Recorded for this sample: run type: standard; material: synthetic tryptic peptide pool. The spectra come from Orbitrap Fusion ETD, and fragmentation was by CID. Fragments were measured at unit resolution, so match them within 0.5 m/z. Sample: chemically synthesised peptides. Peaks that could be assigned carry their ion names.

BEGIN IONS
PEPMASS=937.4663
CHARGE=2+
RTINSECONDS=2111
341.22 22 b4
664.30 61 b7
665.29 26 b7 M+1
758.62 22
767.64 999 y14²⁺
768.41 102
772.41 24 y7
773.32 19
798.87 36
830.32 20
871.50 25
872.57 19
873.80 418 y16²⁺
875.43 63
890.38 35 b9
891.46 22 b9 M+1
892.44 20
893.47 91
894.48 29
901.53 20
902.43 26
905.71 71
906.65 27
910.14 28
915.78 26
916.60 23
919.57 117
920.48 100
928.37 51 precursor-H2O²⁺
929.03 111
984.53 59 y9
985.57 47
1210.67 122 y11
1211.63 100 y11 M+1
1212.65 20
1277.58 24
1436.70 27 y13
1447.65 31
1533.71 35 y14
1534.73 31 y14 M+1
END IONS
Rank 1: GAPDPPEPEPDTALLQAR
Assignment confidence: 0.90
PTMs: none; Chemical formula: C81H128N22O29; Calculated mass: 1872.9218 Da; Share of listed intensity explained: 64%; Bond coverage: 6 of 17; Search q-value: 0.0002; Neutral mass: 1872.918 Da